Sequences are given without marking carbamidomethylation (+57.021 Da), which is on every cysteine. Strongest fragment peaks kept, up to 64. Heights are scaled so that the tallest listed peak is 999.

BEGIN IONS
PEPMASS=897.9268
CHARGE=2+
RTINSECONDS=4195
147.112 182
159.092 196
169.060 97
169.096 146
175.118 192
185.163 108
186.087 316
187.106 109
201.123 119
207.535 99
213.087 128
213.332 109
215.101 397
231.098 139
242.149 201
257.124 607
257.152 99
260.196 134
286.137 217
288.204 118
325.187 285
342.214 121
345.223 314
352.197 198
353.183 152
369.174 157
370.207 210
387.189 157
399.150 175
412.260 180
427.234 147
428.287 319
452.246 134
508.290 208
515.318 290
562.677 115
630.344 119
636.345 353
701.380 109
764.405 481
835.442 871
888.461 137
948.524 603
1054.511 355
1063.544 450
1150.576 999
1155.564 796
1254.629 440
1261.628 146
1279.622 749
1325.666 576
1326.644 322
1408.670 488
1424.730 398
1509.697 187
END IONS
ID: VDATEESDLAQQYGVR(me)
Probability: 50%
Other contenders: none in contention
Ions assigned: 187.106 -> a2, 213.087 -> int(TE-H2O), 215.101 -> b2, 231.098 -> int(TE), 257.124 -> int(QQ), 286.137 -> b3, 288.204 -> y2, 345.223 -> y3, 369.174 -> b4-H2O, 387.189 -> b4, 508.290 -> y4, 636.345 -> y5, 764.405 -> y6, 835.442 -> y7, 948.524 -> y8, 1063.544 -> y9, 1150.576 -> y10, 1261.628 -> y11-H2O, 1279.622 -> y11, 1408.670 -> y12, 1509.697 -> y13

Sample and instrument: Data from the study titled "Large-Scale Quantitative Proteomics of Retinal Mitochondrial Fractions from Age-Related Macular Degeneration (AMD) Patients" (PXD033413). Organism(s): Homo sapiens. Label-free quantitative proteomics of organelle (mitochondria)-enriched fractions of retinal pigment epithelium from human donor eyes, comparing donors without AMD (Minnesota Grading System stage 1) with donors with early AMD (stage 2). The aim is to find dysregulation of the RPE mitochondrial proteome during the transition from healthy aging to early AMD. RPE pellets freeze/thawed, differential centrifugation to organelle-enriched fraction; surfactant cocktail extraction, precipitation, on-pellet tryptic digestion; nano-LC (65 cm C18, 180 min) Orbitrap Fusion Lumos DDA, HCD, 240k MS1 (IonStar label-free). Experimental condition: material: retinal pigment epithelium, organelle-enriched fraction; clinical group: no AMD (Minnesota Grading System stage 1). Enzyme: trypsin. Spectrometer: Orbitrap Fusion Lumos.